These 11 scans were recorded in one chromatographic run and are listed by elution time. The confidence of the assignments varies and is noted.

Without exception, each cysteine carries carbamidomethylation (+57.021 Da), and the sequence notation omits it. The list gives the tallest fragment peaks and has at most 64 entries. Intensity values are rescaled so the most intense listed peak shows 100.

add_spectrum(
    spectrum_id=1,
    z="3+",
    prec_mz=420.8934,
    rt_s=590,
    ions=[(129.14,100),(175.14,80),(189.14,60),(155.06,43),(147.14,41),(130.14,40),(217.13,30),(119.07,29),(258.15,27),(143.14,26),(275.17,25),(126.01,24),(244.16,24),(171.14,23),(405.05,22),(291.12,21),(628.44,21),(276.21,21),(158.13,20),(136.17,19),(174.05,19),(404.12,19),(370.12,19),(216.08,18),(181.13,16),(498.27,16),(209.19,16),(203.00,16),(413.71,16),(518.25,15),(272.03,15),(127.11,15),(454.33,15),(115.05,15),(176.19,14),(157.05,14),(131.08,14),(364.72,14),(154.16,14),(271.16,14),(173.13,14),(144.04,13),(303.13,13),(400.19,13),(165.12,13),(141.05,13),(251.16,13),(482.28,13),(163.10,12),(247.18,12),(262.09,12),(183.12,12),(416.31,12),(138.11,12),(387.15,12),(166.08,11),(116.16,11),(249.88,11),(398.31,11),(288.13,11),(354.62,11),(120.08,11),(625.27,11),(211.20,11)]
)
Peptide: no peptide assigned
Precursor neutral mass: 1259.658 Da

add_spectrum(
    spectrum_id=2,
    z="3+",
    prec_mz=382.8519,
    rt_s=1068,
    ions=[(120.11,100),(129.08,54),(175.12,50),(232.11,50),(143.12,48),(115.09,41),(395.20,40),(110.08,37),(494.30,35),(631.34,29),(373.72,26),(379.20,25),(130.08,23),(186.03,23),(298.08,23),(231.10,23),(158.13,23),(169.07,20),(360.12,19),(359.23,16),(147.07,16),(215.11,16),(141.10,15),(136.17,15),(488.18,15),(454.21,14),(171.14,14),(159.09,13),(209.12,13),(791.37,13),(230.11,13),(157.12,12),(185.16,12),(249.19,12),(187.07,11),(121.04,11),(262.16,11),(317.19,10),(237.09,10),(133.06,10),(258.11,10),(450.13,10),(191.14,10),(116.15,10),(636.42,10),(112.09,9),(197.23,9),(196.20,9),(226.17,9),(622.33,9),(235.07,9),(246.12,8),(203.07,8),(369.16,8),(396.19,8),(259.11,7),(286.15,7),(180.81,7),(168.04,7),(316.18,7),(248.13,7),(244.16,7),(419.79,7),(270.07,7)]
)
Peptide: VANACHVYGR
Match probability: 0.98
Precursor error: -5.3 ppm
Precursor neutral mass: 1145.534 Da
Residues the ladder does not order: V1-A2, N3-A4
What each peak is: [(110.08, "imm. H"), (136.17, "imm. Y"), (143.12, "a2"), (157.12, "y1-H2O"), (158.13, "y1-NH3"), (171.14, "b2"), (175.12, "y1"), (215.11, "y2-NH3"), (232.11, "y2"), (248.13, "y4++"), (316.18, "y5++"), (395.20, "y3"), (494.30, "y4"), (631.34, "y5"), (791.37, "y6")]

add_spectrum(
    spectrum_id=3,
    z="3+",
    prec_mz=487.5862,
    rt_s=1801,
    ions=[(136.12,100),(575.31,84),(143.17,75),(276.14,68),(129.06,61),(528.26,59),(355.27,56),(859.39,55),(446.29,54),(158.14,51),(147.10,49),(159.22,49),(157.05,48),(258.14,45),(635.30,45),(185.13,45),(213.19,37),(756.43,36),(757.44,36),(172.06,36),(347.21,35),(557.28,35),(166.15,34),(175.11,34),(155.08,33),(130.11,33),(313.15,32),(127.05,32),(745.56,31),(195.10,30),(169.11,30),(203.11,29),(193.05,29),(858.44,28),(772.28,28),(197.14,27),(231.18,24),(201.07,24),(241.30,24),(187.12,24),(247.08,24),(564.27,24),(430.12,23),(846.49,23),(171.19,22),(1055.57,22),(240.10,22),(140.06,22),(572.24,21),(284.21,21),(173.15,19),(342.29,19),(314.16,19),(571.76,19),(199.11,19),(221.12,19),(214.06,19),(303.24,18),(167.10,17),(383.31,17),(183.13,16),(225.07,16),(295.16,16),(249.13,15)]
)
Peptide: unassigned
Precursor neutral mass: 1459.737 Da

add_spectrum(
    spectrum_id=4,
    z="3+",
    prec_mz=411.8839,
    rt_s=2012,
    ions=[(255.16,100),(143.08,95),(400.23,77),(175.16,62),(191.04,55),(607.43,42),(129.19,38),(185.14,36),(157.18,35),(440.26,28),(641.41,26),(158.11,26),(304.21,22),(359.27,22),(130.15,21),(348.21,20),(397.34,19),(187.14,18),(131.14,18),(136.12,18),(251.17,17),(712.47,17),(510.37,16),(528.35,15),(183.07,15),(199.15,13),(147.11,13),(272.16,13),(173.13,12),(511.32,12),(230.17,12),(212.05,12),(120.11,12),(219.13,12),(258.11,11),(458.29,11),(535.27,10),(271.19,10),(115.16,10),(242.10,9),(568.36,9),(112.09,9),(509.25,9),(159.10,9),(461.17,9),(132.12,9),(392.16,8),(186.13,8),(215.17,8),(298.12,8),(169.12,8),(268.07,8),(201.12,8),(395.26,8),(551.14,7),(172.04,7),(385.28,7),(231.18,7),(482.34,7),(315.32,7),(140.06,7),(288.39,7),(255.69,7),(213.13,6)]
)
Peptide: none found
Precursor neutral mass: 1232.630 Da

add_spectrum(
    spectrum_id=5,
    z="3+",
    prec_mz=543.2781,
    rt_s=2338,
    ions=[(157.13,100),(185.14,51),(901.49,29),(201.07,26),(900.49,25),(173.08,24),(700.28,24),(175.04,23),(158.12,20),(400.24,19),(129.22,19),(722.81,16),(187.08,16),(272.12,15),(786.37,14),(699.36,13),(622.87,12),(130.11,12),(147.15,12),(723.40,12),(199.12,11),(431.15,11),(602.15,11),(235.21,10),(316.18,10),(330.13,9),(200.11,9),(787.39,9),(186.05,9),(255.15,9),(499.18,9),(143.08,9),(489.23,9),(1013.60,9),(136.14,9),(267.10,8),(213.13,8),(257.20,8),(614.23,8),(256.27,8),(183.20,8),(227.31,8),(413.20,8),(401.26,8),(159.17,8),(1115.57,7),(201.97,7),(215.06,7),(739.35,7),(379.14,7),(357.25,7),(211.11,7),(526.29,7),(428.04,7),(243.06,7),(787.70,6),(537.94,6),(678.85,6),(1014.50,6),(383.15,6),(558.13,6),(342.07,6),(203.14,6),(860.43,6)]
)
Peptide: no peptide assigned
Precursor neutral mass: 1626.812 Da

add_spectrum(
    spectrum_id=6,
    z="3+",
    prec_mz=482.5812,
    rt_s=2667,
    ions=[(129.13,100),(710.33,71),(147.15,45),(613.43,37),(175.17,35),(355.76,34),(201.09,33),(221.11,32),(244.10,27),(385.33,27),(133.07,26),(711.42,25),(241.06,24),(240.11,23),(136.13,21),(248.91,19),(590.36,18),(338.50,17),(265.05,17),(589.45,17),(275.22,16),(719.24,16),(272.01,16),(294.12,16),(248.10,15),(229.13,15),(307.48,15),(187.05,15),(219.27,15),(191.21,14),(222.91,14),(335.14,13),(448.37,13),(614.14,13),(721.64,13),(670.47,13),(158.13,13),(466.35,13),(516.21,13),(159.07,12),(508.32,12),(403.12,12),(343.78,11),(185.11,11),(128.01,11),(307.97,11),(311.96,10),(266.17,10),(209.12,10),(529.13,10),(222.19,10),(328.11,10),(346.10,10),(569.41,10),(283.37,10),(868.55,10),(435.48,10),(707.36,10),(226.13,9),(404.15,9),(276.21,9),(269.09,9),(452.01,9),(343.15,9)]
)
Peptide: unknown
Precursor neutral mass: 1444.722 Da

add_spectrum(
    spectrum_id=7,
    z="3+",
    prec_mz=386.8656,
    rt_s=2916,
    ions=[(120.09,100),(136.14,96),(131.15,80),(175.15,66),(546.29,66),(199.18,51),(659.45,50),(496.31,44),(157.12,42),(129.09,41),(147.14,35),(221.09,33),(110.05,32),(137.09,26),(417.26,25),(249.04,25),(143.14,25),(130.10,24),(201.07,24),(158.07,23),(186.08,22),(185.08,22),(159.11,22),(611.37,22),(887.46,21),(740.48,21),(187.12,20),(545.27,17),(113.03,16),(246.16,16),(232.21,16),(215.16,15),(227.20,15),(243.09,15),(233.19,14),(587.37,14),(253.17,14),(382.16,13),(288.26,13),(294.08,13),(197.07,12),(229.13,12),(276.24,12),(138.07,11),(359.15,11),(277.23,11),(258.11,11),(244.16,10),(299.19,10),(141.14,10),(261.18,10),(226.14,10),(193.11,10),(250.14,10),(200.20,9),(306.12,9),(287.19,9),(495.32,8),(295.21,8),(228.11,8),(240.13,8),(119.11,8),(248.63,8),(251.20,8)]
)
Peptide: SAIFEDHIAR
Match probability: 0.99
Precursor error: -6.9 ppm
Precursor neutral mass: 1157.575 Da
Residues the ladder does not order: S1-I3
What each peak is: [(110.05, "imm. H"), (120.09, "imm. F"), (131.15, "a2"), (141.14, "b2-H2O"), (157.12, "y1-H2O"), (175.15, "y1"), (229.13, "y2-NH3"), (246.16, "y2"), (248.63, "y4++"), (306.12, "y5++"), (359.15, "y3"), (496.31, "y4"), (611.37, "y5"), (740.48, "y6"), (887.46, "y7")]

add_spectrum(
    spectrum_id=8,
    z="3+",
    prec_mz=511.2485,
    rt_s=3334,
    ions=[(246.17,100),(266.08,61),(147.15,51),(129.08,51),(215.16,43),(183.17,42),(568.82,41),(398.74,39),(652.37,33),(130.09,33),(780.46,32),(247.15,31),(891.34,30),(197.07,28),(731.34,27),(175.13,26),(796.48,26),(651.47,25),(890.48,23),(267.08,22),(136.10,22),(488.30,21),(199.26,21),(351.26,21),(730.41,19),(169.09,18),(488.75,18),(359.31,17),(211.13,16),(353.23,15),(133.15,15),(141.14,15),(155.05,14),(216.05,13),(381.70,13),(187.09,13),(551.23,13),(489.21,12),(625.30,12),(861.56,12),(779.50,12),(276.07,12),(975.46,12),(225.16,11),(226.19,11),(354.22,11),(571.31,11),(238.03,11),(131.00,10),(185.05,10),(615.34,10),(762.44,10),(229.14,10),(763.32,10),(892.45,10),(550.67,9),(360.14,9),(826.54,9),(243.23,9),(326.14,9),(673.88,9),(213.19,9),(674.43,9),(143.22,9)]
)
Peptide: no confident match
Precursor neutral mass: 1530.724 Da

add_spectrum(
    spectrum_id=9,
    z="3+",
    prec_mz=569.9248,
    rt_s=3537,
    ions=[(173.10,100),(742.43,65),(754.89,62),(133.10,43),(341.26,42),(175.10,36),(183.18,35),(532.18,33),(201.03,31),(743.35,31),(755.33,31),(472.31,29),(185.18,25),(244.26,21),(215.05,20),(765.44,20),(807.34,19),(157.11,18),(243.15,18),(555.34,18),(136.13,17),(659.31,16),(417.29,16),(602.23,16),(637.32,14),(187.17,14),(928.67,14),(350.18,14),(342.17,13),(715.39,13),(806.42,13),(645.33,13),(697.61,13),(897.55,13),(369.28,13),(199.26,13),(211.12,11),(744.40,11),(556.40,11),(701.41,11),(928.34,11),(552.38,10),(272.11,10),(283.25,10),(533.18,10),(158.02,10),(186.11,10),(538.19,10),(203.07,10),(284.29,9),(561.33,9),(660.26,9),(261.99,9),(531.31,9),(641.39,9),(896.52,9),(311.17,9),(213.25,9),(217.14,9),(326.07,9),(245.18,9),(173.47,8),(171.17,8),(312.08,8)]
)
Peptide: KDNVDSFCPLDANGR
Match probability: 0.95
Precursor error: -9.2 ppm
Precursor neutral mass: 1706.753 Da
Residues the ladder does not order: K1-S6, A12-G14
What each peak is: [(157.11, "y1-H2O"), (175.10, "y1"), (417.29, "y4"), (532.18, "y5"), (533.18, "y5 M+1"), (637.32, "b11-H2O++"), (645.33, "y6"), (659.31, "b6"), (742.43, "y7"), (743.35, "y7 M+1"), (806.42, "b7")]

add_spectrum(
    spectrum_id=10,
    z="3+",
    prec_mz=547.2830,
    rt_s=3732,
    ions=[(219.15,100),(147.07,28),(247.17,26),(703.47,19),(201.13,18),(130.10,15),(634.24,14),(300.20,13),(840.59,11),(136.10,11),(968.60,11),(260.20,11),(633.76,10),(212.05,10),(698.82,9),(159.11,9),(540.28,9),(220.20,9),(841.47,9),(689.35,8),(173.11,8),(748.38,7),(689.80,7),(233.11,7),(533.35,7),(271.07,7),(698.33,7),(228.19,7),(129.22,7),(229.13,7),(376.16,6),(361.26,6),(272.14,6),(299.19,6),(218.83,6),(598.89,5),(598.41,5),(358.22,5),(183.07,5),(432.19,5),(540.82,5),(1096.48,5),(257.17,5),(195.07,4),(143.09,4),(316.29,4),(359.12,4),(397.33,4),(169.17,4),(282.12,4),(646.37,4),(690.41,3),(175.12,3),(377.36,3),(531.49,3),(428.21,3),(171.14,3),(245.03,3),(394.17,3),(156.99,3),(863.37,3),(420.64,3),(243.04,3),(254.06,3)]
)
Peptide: unassigned
Precursor neutral mass: 1638.827 Da

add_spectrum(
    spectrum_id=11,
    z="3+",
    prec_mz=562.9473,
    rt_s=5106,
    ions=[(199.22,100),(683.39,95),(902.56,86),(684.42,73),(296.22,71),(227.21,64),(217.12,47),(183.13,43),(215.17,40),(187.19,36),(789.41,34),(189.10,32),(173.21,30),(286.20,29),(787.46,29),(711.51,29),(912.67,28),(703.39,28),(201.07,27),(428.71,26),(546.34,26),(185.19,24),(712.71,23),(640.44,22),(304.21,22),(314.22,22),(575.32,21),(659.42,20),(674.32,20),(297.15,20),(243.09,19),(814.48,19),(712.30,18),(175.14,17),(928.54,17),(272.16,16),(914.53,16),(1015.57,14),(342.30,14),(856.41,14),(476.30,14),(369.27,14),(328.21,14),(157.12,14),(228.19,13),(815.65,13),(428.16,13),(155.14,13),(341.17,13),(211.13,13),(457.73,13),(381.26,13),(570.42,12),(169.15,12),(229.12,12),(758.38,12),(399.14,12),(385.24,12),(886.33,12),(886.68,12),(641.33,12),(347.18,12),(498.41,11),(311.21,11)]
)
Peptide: no peptide assigned
Precursor neutral mass: 1685.820 Da

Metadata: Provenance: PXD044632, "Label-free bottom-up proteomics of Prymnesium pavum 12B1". The material is from Prymnesium parvum. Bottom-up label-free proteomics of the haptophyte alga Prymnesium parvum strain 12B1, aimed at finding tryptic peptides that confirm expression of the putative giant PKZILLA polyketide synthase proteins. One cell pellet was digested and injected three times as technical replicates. Conditions of this sample: strain: 12B1; material: lyophilized cell pellet; extract: tryptic peptides (urea/SDS lysate). The protease used was trypsin. Fragmentation was carried out by HCD, with Orbitrap Fusion as the instrument. Fragments were measured at unit resolution, so match them within 0.5 m/z.